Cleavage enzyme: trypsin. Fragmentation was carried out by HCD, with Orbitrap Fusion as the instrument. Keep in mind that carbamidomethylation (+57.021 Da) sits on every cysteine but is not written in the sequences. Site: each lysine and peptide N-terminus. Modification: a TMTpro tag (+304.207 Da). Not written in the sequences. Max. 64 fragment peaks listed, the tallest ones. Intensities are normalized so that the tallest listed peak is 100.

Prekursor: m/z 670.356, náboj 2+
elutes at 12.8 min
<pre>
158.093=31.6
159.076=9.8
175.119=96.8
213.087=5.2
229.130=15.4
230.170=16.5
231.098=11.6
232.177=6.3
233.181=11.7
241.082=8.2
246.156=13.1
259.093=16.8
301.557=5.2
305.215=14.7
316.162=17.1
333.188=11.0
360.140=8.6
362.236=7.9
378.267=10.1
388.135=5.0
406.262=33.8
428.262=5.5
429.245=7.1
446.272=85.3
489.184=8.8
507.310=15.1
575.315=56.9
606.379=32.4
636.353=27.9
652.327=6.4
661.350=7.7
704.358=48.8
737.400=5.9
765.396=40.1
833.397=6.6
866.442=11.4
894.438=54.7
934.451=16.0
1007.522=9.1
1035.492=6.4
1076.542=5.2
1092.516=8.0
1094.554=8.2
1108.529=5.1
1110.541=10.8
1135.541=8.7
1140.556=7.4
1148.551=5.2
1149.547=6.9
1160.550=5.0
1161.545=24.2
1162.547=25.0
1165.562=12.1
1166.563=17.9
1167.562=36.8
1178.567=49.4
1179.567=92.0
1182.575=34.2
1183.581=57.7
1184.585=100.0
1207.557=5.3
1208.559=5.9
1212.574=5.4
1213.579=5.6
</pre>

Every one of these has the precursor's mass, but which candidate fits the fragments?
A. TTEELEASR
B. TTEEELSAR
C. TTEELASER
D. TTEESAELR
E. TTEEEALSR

B, that is, TTEEELSAR. Matching b and y ions: 11 for A, 15 for B, 9 for C, 9 for D and 11 for E.

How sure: confident
Fragment ions: 158.093 y1-NH3 | 159.076 internal-SA | 175.119 y1 | 213.087 internal-TE-H2O | 229.130 y2-NH3 | 231.098 internal-TE | 241.082 internal-EE-H2O | 246.156 y2 | 259.093 internal-EE | 305.215 cleaved tag | 316.162 y3-NH3 | 333.188 y3 | 360.140 internal-TEE | 378.267 a1 | 388.135 internal-EEE | 406.262 b1 | 428.262 y4-H2O | 429.245 y4-NH3 | 446.272 y4 | 489.184 internal-TEEE | 507.310 b2 | 575.315 y5 | 636.353 b3 | 661.350 prec-H2O²⁺ | 704.358 y6 | 737.400 a4 | 765.396 b4 | 833.397 y7 | 866.442 a5 | 894.438 b5 | 934.451 y8 | 1007.522 b6 | 1076.542 b7-H2O | 1094.554 b7